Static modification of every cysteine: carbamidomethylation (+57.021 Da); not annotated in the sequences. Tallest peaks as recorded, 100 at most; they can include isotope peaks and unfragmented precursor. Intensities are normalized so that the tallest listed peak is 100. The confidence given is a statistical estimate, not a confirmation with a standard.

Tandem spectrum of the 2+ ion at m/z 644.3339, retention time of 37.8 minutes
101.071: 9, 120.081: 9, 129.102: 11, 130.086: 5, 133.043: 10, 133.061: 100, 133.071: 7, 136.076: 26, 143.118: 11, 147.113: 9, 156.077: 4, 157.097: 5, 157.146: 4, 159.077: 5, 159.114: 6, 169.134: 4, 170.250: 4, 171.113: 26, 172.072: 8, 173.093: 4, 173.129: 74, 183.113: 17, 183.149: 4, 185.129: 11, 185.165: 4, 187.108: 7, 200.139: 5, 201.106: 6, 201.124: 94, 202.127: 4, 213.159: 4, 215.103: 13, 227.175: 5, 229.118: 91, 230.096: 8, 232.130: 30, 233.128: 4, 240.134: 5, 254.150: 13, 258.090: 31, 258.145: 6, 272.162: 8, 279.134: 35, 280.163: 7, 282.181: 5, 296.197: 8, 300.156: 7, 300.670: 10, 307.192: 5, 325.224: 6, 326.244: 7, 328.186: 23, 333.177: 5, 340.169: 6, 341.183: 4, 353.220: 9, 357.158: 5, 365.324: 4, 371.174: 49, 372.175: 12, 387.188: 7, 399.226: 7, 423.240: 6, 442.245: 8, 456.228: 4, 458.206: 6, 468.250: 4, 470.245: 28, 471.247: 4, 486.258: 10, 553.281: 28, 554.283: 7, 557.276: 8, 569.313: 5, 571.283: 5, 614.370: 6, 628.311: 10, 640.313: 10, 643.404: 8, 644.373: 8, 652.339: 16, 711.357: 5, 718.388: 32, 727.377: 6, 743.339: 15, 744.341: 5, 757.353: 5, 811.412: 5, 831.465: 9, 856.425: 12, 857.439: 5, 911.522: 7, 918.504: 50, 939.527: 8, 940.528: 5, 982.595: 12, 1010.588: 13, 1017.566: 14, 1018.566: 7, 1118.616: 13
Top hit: VEVASPCLVTVN, probability 0.99
Modified residues: only the fixed ones
Theoretical neutral mass: 1286.6540 Da
Mass error: -0.6 ppm
Stretches of unproven order: V1-E2, P6-C7
Labelled peaks:
  133.061 y1
  232.130 y2
  333.177 y3
  229.118 b2
  328.186 b3
  399.226 b4
  486.258 b5
  743.339 b7
  856.425 b8
  215.103 y2-NH3
  468.250 b5-H2O
  201.124 a2
  240.134 internal-VAS-H2O
  258.145 internal-VAS
  300.156 internal-EVA
  371.174 internal-PCL
  387.188 internal-EVAS
  458.206 internal-SPCL
  470.245 internal-PCLV
  133.043 imm. C(cam)
  202.127 a2 M+1
  372.175 internal-PCL M+1
  471.247 internal-PCLV M+1
  744.341 b7 M+1

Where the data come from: The digest was prepared with trypsin. The spectra come from Q Exactive HF, and fragmentation was by HCD.